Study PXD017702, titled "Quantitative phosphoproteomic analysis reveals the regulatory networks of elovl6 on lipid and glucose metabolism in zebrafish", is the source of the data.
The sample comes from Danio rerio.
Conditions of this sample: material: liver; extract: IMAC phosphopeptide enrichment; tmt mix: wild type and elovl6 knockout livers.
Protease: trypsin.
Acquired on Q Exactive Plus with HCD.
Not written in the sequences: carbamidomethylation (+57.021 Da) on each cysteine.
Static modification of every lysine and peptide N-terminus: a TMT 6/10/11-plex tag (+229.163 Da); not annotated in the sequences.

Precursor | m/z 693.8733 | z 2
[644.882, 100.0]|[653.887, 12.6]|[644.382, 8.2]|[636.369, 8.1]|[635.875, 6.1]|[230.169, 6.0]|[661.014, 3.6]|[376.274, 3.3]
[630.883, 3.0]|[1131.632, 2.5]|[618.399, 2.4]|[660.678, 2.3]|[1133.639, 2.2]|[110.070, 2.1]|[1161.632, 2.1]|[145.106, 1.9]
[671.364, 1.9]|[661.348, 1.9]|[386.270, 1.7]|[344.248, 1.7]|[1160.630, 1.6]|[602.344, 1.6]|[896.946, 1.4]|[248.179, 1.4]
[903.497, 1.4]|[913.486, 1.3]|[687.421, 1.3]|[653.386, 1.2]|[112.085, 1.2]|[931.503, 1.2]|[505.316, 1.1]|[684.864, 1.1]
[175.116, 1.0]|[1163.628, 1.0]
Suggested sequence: RSES[+79.9663]IEK (high)
Precursor error: -0.1 ppm; Protein: Drebrin-like protein A isoform X1 (si:dkey-40c11.2, F1QWF1); Protein positions: 268-274; Organism: Danio rerio; Measured neutral mass: 1385.732 Da; Order taken from the database: S2-E3
Ion assignments:
[644.882, 100.0] [parent-H3PO4++]|[653.887, 12.6] [unknown]|[644.382, 8.2] [unknown]|[636.369, 8.1] [unknown]|[635.875, 6.1] [unknown]|[230.169, 6.0] [whole tag]|[661.014, 3.6] [unknown]|[376.274, 3.3] [y1]
[630.883, 3.0] [unknown]|[1131.632, 2.5] [unknown]|[618.399, 2.4] [y3]|[660.678, 2.3] [unknown]|[1133.639, 2.2] [unknown]|[110.070, 2.1] [unknown]|[1161.632, 2.1] [unknown]|[145.106, 1.9] [unknown]
[671.364, 1.9] [b4-H3PO4]|[661.348, 1.9] [unknown]|[386.270, 1.7] [b1]|[344.248, 1.7] [unknown]|[1160.630, 1.6] [unknown]|[602.344, 1.6] [b3]|[896.946, 1.4] [unknown]|[248.179, 1.4] [unknown]
[903.497, 1.4] [y6-H3PO4]|[913.486, 1.3] [b6-H3PO4]|[687.421, 1.3] [y4-H3PO4]|[653.386, 1.2] [unknown]|[112.085, 1.2] [Imm-R-NH3]|[931.503, 1.2] [unknown]|[505.316, 1.1] [y2]|[684.864, 1.1] [parent-H2O++]
[175.116, 1.0] [unknown]|[1163.628, 1.0] [unknown]